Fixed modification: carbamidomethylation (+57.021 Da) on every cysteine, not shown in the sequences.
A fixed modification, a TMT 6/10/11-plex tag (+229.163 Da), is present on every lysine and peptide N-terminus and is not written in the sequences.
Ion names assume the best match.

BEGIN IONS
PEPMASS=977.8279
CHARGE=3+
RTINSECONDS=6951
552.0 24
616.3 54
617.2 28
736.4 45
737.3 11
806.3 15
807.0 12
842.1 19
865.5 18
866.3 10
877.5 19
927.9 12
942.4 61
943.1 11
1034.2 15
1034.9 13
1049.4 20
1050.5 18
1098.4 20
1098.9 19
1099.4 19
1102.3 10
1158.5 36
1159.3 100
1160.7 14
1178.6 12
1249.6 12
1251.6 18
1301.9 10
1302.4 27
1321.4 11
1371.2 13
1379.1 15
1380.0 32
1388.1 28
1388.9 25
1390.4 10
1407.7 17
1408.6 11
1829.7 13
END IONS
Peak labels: 736.4 is y6 | 865.5 is y7 +E | 1178.6 is y10 +EAI | 1249.6 is y11 +A | 1407.7 is y13 +SA | 1829.7 is y16 +QFF | 1158.5 is y20++ | 1251.6 is y22++ +AD | 1302.4 is y23++ +T | 616.3 is b4 | 552.0 is b8++ | 806.3 is b12++ | 842.1 is b13++ +A | 877.5 is b14++ +A | 942.4 is b15++ +E | 1034.2 is b17++ +AI | 1098.4 is b18++ +E | 1379.1 is b23++ | 617.2 is b4 iso1 | 737.3 is y6 iso1 | 866.3 is y7 iso1 | 1408.6 is y13 iso1
Candidate peptides:
- VTADTNRDQFFSAAEAIEYGLIDR (secure, 99%)
Mods: only the fixed ones
Formula: C126[13C]4H200N33[15N]O43
Intensity explained: 57%
Bonds covered: 12 of 23
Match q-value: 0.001
Neutral mass: 2930.462 Da
Residues the ladder does not order: A3-D4, T5-D8, Q9-F11, A16-I17, Y19-D23

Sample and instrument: The sample was taken from Paulinella chromatophora. Spatial proteomics (LOPIT-DC) of the amoeba Paulinella chromatophora to map protein localisation, including the recently acquired photosynthetic chromatophore organelle. Four independent cultures were lysed and fractionated by differential ultracentrifugation into 10 fractions plus whole cell lysate, which were TMT-labelled and pooled per replicate. Recorded for this sample: material: cells; channels: 10 differential centrifugation fractions plus whole cell lysate. Peptides were produced with trypsin as the protease. Fragmentation by CID; spectra measured on Orbitrap Fusion Lumos. Fragment m/z values are accurate only to about 0.5.